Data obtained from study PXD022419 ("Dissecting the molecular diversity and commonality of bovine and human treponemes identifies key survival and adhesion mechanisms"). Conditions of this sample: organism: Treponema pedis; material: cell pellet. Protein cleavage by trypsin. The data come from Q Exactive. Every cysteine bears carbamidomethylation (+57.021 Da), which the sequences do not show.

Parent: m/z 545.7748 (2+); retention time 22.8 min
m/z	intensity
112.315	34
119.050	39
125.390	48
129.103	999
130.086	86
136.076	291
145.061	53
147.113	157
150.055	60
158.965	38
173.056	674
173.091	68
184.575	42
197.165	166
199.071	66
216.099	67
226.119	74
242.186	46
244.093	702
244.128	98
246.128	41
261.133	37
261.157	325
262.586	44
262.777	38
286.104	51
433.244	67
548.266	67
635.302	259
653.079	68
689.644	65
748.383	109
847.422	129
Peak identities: 129.10 is y1-18; 244.09 is b3; 173.06 is b2; 261.16 is y2; 635.30 is y6; 147.11 is y1; 748.38 is y7; 244.13 is y2-17; 130.09 is y1-17; 173.09 is internal TA; 433.24 is y4; 548.27 is y5; 216.10 is a3; 145.06 is a2
Peptide: DGAVISDTANK [0.99]
Modified residues: none | Calculated mass: 1089.5302 Da | Precursor mass error: +4.4 ppm | Matched intensity: 73% | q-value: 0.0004 | Measured neutral mass: 1089.535 Da | Order not shown by the fragments: D1-G2, T8-A9